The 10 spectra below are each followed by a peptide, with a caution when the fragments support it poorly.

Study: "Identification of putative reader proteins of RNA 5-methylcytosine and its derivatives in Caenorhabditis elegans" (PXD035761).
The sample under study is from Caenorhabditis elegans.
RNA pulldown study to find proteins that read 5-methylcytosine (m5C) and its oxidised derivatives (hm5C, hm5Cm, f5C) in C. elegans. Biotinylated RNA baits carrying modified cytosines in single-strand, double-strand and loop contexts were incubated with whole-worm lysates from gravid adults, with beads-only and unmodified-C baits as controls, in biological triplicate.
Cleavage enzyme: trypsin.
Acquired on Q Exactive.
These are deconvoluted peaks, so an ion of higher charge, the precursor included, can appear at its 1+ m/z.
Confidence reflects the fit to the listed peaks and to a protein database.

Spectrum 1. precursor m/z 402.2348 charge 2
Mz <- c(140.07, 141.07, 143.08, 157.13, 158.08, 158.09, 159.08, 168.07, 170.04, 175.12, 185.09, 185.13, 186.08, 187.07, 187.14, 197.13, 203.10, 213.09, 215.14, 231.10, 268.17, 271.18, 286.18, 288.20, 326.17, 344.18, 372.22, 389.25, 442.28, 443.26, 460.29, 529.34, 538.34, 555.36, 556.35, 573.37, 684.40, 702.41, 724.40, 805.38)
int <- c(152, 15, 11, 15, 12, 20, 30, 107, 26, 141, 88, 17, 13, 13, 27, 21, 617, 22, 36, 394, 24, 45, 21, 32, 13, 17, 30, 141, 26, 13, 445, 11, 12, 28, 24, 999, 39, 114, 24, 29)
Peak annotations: 175.12 = y1 | 288.20 = y2 | 389.25 = y3 | 460.29 = y4 | 573.37 = y5 | 702.41 = y6 | 231.10 = b2 | 344.18 = b3 | 158.09 = y1-NH3 | 271.18 = y2-NH3 | 372.22 = y3-NH3 | 442.28 = y4-H2O | 443.26 = y4-NH3 | 555.36 = y5-H2O | 556.35 = y5-NH3 | 684.40 = y6-H2O | 213.09 = b2-H2O | 326.17 = b3-H2O | 203.10 = a2 | 157.13 = int. LA-CO | 185.13 = int. LA | 187.14 = int. TL-CO | 197.13 = int. TL-H2O | 215.14 = int. TL | 268.17 = int. LAT-H2O | 286.18 = int. LAT
Top hit: TELATLR
Assignment confidence: 0.95
Order not shown by the fragments: none

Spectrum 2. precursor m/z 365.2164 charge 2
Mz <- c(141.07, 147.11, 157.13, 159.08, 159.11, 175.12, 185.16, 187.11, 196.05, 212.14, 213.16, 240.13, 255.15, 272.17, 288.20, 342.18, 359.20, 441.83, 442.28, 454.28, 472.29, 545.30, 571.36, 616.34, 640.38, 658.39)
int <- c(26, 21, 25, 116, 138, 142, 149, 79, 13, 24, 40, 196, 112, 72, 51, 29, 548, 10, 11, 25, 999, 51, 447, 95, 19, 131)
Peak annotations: 175.12 = y1 | 272.17 = y2 | 359.20 = y3 | 472.29 = y4 | 571.36 = y5 | 658.39 = y6 | 159.08 = b2 | 255.15 = y2-NH3 | 342.18 = y3-NH3 | 454.28 = y4-H2O | 640.38 = y6-H2O | 141.07 = b2-H2O | 240.13 = b3-H2O | 159.11 = int. SV-CO | 185.16 = int. VI-CO | 187.11 = int. SV | 213.16 = int. VI
Top hit: ASVISPR
Assignment confidence: 0.98
Order not shown by the fragments: none

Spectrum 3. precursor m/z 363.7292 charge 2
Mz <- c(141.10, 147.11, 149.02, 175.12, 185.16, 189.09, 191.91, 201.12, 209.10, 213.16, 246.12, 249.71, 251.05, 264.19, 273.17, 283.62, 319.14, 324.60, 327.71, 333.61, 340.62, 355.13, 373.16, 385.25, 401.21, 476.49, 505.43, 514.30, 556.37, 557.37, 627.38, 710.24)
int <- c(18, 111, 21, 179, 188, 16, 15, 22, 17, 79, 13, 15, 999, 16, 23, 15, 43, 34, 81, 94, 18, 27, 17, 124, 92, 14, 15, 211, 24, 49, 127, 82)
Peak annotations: -
Top hit: no reliable match

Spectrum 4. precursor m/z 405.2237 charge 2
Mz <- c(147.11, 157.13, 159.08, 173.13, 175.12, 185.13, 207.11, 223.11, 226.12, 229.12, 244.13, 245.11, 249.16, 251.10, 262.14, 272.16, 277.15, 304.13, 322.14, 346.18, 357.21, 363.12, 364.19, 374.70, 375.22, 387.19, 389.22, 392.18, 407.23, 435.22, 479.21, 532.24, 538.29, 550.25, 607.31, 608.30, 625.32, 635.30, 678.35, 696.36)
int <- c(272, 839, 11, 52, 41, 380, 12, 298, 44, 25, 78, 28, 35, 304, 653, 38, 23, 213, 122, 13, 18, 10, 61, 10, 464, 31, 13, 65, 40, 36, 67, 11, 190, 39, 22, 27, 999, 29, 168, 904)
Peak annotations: 147.11 = y1 | 262.14 = y2 | 375.22 = y3 | 538.29 = y4 | 625.32 = y5 | 696.36 = y6 | 185.13 = b2 | 272.16 = b3 | 435.22 = b4 | 244.13 = y2-H2O | 245.11 = y2-NH3 | 357.21 = y3-H2O | 607.31 = y5-H2O | 608.30 = y5-NH3 | 678.35 = y6-H2O | 157.13 = a2 | 407.23 = a4 | 159.08 = int. AS | 223.11 = int. SY-CO | 229.12 = int. LD | 249.16 = int. YL-CO | 251.10 = int. SY | 277.15 = int. YL | 304.13 = int. ASY-H2O | 322.14 = int. ASY | 346.18 = int. SYL-H2O | 364.19 = int. SYL | 392.18 = int. YLD | 479.21 = int. SYLD
Top hit: LASYLDK
Assignment confidence: 0.95
Order not shown by the fragments: none

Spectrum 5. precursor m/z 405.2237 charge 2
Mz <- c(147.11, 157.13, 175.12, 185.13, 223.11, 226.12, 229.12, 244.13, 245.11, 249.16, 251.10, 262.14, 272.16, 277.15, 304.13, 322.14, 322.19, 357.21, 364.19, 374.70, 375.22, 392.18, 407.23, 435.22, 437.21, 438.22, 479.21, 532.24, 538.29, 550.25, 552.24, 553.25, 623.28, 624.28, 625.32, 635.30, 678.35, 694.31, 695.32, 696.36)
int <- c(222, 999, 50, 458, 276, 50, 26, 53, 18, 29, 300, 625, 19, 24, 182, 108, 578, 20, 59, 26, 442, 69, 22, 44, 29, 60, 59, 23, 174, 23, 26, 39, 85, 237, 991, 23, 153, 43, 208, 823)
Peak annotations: 147.11 = y1 | 262.14 = y2 | 375.22 = y3 | 538.29 = y4 | 625.32 = y5 | 696.36 = y6 | 185.13 = b2 | 272.16 = b3 | 435.22 = b4 | 244.13 = y2-H2O | 245.11 = y2-NH3 | 357.21 = y3-H2O | 678.35 = y6-H2O | 157.13 = a2 | 407.23 = a4 | 223.11 = int. SY-CO | 229.12 = int. LD | 249.16 = int. YL-CO | 251.10 = int. SY | 277.15 = int. YL | 304.13 = int. ASY-H2O | 322.14 = int. ASY | 364.19 = int. SYL | 392.18 = int. YLD | 479.21 = int. SYLD
Top hit: LASYLDK
Assignment confidence: 0.95
Order not shown by the fragments: none

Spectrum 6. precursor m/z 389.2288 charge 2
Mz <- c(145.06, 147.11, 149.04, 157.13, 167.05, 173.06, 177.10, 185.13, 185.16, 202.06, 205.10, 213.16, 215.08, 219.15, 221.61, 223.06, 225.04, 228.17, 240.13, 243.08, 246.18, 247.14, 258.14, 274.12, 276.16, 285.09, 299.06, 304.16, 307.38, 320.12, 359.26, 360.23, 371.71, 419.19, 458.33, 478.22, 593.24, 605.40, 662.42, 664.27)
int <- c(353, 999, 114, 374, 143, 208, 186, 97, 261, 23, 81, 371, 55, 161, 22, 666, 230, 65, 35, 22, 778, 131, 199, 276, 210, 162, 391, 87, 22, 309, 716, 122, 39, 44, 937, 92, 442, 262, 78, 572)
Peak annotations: 147.11 = y1 | 246.18 = y2 | 359.26 = y3 | 458.33 = y4 | 605.40 = y5 | 662.42 = y6 | 173.06 = b2 | 320.12 = b3 | 419.19 = b4 | 228.17 = y2-H2O | 145.06 = a2 | 177.10 = int. GF-CO | 185.16 = int. VL-CO | 205.10 = int. GF | 213.16 = int. VL | 219.15 = int. FV-CO | 247.14 = int. FV | 304.16 = int. GFV | 360.23 = int. FVL
Top hit: DGFVLVK
Assignment confidence: 0.95
Order not shown by the fragments: none

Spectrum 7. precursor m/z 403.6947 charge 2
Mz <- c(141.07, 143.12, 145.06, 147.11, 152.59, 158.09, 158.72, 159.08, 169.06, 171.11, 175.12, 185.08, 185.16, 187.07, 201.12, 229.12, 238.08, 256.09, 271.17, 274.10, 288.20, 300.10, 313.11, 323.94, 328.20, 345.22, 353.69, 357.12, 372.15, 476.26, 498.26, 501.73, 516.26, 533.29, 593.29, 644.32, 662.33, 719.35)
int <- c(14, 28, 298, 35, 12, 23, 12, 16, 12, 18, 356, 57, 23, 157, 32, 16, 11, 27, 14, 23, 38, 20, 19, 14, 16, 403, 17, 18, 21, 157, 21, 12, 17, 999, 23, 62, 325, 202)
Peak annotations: 175.12 = y1 | 288.20 = y2 | 345.22 = y3 | 476.26 = y4 | 533.29 = y5 | 662.33 = y6 | 719.35 = y7 | 145.06 = b2 | 274.10 = b3 | 158.09 = y1-NH3 | 271.17 = y2-NH3 | 328.20 = y3-NH3 | 516.26 = y5-NH3 | 644.32 = y6-H2O | 256.09 = b3-H2O | 313.11 = b4-H2O | 143.12 = int. GI-CO | 159.08 = int. GE-CO | 169.06 = int. GE-H2O | 171.11 = int. GI | 187.07 = int. GE
Top hit: SGEGMGIR
Assignment confidence: 0.99
Order not shown by the fragments: none

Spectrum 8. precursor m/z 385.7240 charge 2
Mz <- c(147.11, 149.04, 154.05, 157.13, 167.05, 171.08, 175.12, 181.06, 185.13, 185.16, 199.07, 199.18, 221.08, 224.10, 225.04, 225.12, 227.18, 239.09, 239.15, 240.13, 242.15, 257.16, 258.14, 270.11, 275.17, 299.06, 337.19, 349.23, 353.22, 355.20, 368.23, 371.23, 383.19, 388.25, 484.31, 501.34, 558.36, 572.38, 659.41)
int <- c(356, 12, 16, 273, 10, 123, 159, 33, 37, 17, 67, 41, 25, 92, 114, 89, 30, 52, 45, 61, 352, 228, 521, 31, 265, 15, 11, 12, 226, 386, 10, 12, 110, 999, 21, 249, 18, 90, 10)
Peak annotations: 147.11 = y1 | 275.17 = y2 | 388.25 = y3 | 501.34 = y4 | 572.38 = y5 | 659.41 = y6 | 199.07 = b2 | 270.11 = b3 | 383.19 = b4 | 257.16 = y2-H2O | 258.14 = y2-NH3 | 371.23 = y3-NH3 | 484.31 = y4-NH3 | 181.06 = b2-H2O | 171.08 = a2 | 355.20 = a4 | 157.13 = int. AI-CO | 185.13 = int. AI | 199.18 = int. IL-CO | 227.18 = int. IL | 242.15 = int. LQ
Top hit: (pyro)-QSAILQK
Assignment confidence: 0.95
Order not shown by the fragments: none

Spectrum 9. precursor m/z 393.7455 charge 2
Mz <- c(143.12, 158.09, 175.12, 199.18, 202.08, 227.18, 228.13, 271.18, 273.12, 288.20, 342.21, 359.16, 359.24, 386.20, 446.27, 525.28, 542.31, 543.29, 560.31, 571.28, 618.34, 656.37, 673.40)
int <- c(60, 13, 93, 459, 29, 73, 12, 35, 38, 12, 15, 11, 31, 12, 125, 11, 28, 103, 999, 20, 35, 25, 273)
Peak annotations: 175.12 = y1 | 288.20 = y2 | 359.24 = y3 | 446.27 = y4 | 560.31 = y5 | 673.40 = y6 | 227.18 = b2 | 158.09 = y1-NH3 | 271.18 = y2-NH3 | 342.21 = y3-NH3 | 542.31 = y5-H2O | 543.29 = y5-NH3 | 656.37 = y6-NH3 | 199.18 = a2 | 202.08 = int. NS | 228.13 = int. IN | 273.12 = int. NSA | 386.20 = int. INSA
Top hit: IINSALR
Assignment confidence: 0.65
Alternatives: ILNSALR 0.30
Leucine and isoleucine cannot be told apart here.

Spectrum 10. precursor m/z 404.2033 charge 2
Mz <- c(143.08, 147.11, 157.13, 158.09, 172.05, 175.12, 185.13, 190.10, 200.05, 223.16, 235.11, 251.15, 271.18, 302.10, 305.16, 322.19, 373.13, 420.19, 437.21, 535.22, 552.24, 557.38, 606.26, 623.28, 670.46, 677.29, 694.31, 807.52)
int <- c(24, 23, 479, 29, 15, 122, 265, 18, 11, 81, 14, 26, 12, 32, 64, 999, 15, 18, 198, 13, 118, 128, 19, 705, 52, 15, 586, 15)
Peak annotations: 175.12 = y1 | 322.19 = y2 | 437.21 = y3 | 552.24 = y4 | 623.28 = y5 | 694.31 = y6 | 185.13 = b2 | 158.09 = y1-NH3 | 305.16 = y2-NH3 | 420.19 = y3-NH3 | 535.22 = y4-NH3 | 606.26 = y5-NH3 | 677.29 = y6-NH3 | 157.13 = a2 | 143.08 = int. AA | 302.10 = int. ADD | 373.13 = int. AADD
Top hit: LAADDFR
Assignment confidence: 0.98
Order not shown by the fragments: none